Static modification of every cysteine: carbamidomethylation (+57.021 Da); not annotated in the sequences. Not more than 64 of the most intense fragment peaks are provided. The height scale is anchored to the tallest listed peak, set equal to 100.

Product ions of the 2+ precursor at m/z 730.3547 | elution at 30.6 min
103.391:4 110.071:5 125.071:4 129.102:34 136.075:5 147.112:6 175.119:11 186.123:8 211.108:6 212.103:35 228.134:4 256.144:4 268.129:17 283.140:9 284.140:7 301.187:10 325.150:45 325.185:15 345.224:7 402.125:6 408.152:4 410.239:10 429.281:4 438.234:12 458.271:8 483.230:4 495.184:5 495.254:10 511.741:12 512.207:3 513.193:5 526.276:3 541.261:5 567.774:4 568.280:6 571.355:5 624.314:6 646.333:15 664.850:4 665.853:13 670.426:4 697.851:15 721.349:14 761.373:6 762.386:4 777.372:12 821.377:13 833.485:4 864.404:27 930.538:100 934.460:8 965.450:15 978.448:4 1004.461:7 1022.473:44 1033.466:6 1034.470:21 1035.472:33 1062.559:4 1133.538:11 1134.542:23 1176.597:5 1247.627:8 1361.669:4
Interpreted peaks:
129.102  y1-H2O+
147.112  y1+
211.108  b2+
228.134  int GGL
268.129  b3+
301.187  y3+
325.150  b4+
410.239  a5+
429.281  y4+
438.234  b5+
483.230  y9++
495.254  b6+
511.741  y10++
568.280  y11++
646.333  y6+
721.349  parent-H2O++
777.372  y7+
864.404  y8+
965.450  y9+
1004.461  y10-H2O+
1022.473  y10+
Best candidate: LN[Ammonia-loss]GGLGTSMGCKGPK 0.70
Observed mass: 1458.695 Da

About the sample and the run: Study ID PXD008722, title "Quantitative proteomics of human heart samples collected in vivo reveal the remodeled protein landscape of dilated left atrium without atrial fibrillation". organism=Homo sapiens. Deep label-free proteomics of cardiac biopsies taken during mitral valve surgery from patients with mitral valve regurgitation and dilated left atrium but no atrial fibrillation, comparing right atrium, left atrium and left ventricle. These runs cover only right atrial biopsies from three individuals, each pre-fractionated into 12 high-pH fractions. Conditions of this sample: material: right atrium biopsy; clinical group: mitral valve regurgitation; fraction: 9. The enzyme used for digestion was trypsin. Run on Q Exactive, fragmented with HCD.